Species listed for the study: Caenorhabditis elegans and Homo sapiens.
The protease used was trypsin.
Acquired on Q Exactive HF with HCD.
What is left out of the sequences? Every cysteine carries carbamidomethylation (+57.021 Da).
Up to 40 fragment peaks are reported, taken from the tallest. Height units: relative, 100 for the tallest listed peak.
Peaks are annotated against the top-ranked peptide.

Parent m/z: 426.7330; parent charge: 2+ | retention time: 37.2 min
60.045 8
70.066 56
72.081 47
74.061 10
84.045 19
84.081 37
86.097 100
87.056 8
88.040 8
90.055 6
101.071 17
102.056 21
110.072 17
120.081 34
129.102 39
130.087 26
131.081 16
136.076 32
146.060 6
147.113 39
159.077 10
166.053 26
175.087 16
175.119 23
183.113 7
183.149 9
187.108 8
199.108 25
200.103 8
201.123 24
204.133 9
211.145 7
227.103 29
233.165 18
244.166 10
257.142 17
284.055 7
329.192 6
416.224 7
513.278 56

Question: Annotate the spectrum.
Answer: 175.12 = y1 +R, 416.22 = y4 +GSP, 513.28 = y5 +P, 257.14 = y5^2+, 211.15 = b2 +LP, 200.10 = y4-NH3^2+, 183.15 = a2, 60.05 = immonium S, 70.07 = immonium P, 84.05 = immonium E-H2O, 86.10 = immonium L/I, 102.06 = immonium E

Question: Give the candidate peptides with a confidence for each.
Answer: LPEPGSPR, 0.95

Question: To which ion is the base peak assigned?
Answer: The ion observed at m/z 86.097 is immonium L/I. It represents the immonium ion of leucine or isoleucine.